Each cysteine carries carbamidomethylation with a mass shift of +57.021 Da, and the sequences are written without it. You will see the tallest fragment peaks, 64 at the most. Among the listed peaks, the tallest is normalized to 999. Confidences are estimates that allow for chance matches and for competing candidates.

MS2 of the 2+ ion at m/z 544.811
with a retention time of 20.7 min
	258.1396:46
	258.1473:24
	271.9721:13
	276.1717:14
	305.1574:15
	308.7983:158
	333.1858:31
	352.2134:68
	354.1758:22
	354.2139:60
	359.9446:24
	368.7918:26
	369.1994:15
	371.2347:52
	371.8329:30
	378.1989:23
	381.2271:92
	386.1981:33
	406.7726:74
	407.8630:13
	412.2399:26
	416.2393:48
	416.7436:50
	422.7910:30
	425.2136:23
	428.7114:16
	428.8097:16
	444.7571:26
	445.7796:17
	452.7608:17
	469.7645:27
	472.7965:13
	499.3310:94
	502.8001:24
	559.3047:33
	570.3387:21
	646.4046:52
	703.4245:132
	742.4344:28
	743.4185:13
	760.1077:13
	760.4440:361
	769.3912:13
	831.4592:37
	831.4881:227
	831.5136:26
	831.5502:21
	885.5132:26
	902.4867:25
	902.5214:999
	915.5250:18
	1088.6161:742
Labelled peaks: 371.23: y3 +PVR | 499.33: y4 +K | 646.40: y5 +F | 703.42: y6 +G | 352.21: y6++ | 760.44: y7 +G | 831.49: y8 +A | 416.24: y8++ | 902.52: y9 +A | 258.15: b3 +SVA | 386.20: b5 +AG | 354.21: y3-NH3 | 743.42: y7-NH3 | 425.21: b6-H2O | 1088.62: prec | 276.17: int(FK) | 416.74: y8++ 13C
Candidate peptides: {"SVAAGGFKPVR": 0.99}
Molecular formula: C49H81N15O13
Theoretical neutral mass: 1087.6138 Da
Intensity explained: 74%
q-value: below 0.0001
Source protein: Carboxypeptidase S (CCNA_00773, A0A0H3C6J6)
Position in protein: 175-185
Taxon: Caulobacter vibrioides

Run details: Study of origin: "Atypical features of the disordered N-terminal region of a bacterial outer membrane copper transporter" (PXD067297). The sample analysed here came from Caulobacter vibrioides NA1000. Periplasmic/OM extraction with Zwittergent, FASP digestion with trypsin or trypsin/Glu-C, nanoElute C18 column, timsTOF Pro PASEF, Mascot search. Peptides were generated by digestion with trypsin. The measurements were made on timsTOF Pro.